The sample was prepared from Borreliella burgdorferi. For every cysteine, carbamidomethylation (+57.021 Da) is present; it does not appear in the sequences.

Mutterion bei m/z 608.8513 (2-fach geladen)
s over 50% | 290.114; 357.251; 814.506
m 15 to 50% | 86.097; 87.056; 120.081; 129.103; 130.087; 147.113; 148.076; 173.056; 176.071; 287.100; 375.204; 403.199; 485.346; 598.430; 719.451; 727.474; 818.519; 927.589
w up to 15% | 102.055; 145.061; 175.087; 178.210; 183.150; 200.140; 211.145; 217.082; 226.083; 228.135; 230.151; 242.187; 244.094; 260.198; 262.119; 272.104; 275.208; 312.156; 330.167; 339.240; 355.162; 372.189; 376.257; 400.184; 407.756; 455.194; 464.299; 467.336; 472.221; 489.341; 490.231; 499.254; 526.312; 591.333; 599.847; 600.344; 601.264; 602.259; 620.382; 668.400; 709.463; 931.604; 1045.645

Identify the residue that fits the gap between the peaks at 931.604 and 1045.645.
The match is asparagine (N): gap 114.041, residue mass 114.043.

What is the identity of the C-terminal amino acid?
That is lysine (K).

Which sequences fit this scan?
(ac)-ENIVVMLTKK
ID confidence: 99%

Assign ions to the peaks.
86.097 → Imm-L/I
87.056 → Imm-N
102.055 → Imm-E
129.103 → y1-18
130.087 → y1-17
147.113 → y1
275.208 → y2
376.257 → y3
489.341 → y4
599.847 → p-18(2+)
600.344 → p-17(2+)
620.382 → y5
719.451 → y6
818.519 → y7
931.604 → y8
1045.645 → y9

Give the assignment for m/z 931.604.
m/z 931.604 represents y8, namely the last 8 residues (IVVMLTKK), charge 1+.

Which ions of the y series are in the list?
y1, y2, y3, y4, y5, y6, y7, y8 and y9.

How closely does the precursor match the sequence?
Error in ppm: -1.4 (calculated m/z 608.8521).